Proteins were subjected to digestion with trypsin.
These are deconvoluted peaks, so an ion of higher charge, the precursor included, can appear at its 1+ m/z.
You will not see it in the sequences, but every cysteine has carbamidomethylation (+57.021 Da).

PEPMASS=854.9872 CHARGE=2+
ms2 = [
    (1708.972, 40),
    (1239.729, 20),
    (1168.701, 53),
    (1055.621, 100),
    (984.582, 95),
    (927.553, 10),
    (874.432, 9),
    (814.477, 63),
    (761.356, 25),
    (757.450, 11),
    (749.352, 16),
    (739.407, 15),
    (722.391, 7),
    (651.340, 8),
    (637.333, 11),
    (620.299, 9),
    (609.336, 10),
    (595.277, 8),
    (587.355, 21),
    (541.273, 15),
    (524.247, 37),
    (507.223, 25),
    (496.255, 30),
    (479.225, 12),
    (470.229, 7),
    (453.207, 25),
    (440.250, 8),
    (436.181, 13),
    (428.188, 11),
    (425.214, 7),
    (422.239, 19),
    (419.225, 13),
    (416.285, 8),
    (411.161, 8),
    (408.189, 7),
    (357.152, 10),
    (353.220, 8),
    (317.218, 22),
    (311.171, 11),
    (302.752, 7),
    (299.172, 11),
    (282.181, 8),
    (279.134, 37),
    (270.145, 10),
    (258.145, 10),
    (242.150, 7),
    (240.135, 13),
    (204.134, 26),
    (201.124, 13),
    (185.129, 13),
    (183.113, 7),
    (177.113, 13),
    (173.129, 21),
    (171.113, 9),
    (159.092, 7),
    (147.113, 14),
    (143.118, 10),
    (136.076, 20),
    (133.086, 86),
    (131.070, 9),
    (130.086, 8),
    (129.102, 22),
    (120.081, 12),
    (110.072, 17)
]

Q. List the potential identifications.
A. LAGNNALAGLGGLGNVLGK, probability 99%

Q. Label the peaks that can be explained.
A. y1 = 147.113, y2 = 204.134, y3 = 317.218, y4 = 416.285, y6 = 587.355, y8 = 757.450, y9 = 814.477, y10 = 927.553, y11 = 984.582, y12 = 1055.621, y13 = 1168.701, y14 = 1239.729, b2 = 185.129, b3 = 242.150, b5 = 470.229, b6 = 541.273, y1-H2O = 129.102, y1-NH3 = 130.086, b5-NH3 = 453.207, b6-NH3 = 524.247, b7-NH3 = 637.333, precursor = 1708.972, internal GL-CO = 143.118, internal GL = 171.113, internal NAL = 299.172, internal AGNN = 357.152